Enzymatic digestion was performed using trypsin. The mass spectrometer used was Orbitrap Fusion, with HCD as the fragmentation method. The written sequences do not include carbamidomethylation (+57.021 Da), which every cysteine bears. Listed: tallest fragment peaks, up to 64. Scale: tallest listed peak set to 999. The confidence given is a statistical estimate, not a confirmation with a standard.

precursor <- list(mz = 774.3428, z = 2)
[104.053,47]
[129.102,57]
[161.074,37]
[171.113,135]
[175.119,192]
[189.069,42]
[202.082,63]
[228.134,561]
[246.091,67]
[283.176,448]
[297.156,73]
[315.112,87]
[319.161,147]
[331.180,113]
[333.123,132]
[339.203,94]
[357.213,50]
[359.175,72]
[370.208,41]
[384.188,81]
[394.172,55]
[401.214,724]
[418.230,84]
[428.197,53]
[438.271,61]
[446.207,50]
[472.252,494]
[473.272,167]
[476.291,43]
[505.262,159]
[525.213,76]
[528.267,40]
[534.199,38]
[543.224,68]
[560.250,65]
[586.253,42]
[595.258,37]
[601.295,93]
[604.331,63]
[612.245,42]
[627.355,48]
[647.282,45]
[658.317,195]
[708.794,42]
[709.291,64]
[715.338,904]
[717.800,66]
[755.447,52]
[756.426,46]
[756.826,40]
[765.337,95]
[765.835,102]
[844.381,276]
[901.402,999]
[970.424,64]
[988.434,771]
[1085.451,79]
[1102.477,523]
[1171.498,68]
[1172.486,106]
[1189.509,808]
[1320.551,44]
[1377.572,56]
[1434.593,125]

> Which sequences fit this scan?
IGGMSNSGEGGEAPER
Confidence: almost certain, 99%

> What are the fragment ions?
ion	m/z
y1	175.119
y3	401.214
y4	472.252
y5	601.295
y6	658.317
y7	715.338
y8	844.381
y9	901.402
y10	988.434
y11	1102.477
y12	1189.509
y12 2+	595.258
y13	1320.551
y14	1377.572
y15	1434.593
y15 2+	717.800
b2	171.113
b3	228.134
b4	359.175
b5	446.207
b6	560.250
b7	647.282
y3-NH3	384.188
y10-H2O	970.424
y11-NH3	1085.451
y12-H2O	1171.498
y12-NH3	1172.486
y12-H2O 2+	586.253
y15-H2O 2+	708.794
y15-NH3 2+	709.291
b5-H2O	428.197
b6-NH3	543.224
a4	331.180
parent-H2O 2+	765.337
parent-NH3 2+	765.835
internal-GM-CO	161.074
internal-GM	189.069
internal-SN	202.082
internal-GGM	246.091
internal-MSN-H2O	315.112
internal-MSN	333.123
imm M	104.053

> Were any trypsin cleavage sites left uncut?
There are none.

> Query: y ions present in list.
y1, y3, y4, y5, y6, y7, y8, y9, y10, y11, y12, y13, y14 and y15.